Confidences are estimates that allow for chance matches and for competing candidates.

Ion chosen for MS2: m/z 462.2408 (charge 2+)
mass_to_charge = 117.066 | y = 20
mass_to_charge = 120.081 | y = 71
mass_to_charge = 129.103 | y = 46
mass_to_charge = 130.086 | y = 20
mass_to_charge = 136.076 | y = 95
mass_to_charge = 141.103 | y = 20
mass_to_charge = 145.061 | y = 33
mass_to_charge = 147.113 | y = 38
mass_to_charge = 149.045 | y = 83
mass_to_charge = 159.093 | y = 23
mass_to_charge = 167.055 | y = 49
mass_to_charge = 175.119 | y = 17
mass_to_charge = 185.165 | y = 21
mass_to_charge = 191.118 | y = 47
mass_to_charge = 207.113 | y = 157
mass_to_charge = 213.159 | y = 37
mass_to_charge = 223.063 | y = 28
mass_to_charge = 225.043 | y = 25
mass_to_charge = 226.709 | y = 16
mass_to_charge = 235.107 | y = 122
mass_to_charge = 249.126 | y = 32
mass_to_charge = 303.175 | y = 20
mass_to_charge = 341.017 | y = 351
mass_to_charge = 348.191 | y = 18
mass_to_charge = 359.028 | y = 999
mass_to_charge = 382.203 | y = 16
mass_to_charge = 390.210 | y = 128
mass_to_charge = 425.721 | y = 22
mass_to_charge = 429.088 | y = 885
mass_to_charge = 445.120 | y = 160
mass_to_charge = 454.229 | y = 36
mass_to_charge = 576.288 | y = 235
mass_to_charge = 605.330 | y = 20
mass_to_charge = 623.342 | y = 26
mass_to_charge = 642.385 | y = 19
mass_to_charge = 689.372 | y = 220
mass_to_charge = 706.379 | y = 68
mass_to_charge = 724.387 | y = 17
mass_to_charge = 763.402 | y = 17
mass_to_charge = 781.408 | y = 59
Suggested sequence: AYLWSGAR (almost certain, 99%)
Mods: none; Elemental formula: C43H62N12O11; Calculated mass: 922.4661 Da; Protein: Heterogeneous nuclear ribonucleoprotein U-like protein 1 (HNRNPUL1, Q9BUJ2); Location: 240-247; Order not shown by the fragments: A1-Y2, G6-A7
Identified fragments: 136.076 immonium Y, 159.093 immonium W, 175.119 y1, 207.113 a2, 235.107 b2, 303.175 y3, 348.191 b3, 390.210 y4, 576.288 y5, 689.372 y6

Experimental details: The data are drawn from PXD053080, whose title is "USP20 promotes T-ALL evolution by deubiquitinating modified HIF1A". Sample organism: Homo sapiens. Sample details: material: cell lysate immunoprecipitate; genotype: USP20-Flag overexpression; treatment: control IgG pull-down. Peptides were generated by digestion with trypsin. Instrument for these spectra: Orbitrap Exploris 480. Multiply charged fragments may be listed at their singly charged m/z, since the data were charge-deconvoluted.